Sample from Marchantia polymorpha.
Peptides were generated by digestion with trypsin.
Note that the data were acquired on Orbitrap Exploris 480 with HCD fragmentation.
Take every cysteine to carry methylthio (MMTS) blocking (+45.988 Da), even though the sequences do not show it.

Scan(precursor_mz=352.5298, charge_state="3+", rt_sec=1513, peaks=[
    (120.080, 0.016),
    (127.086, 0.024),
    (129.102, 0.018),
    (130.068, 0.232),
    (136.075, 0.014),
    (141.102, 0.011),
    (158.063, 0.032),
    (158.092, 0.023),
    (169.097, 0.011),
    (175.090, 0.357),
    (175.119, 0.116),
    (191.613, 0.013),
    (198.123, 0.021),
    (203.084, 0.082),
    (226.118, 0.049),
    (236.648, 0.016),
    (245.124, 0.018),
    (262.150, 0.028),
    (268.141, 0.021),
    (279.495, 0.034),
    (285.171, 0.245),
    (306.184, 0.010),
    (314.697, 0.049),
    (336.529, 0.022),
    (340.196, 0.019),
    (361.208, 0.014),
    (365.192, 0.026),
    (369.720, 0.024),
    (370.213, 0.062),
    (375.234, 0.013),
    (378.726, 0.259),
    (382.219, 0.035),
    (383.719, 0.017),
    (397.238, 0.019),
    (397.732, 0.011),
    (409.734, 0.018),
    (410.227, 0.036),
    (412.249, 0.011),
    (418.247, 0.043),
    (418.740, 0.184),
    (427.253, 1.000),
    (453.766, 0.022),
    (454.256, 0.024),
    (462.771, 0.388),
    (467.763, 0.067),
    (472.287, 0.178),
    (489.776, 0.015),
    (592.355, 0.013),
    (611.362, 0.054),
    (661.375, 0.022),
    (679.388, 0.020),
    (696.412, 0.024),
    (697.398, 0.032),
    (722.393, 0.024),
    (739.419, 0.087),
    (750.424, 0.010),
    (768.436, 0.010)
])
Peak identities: y1 = 175.119; y2 = 262.150; y3 = 375.234; y4 = 472.287; y4++ = 236.648; y5++ = 314.697; y6++ = 378.726; y7++ = 427.253; y7+++ = 285.171; y8++ = 462.771; b2 = 203.084; y1-NH3 = 158.092; y2-NH3 = 245.124; y5-NH3 = 611.362; y5-NH3++ = 306.184; y6-NH3 = 739.419; y6-H2O++ = 369.720; y6-NH3++ = 370.213; y7-H2O++ = 418.247; y7-NH3++ = 418.740; y8-H2O++ = 453.766; y8-NH3++ = 454.256; a2 = 175.090; internal-AP-CO = 141.102; internal-AP = 169.097; internal-PQ-CO = 198.123; internal-PQ = 226.118; internal-PQR = 382.219; internal-PQRPL = 592.355; internal-PQRPLS = 679.388
Interpretation: MAPQRPLSR [confident, 99%]
Modifications: none
Chemical formula: C44H78N16O12S
Matched intensity: 81%
Backbone bonds with an ion: 8 of 8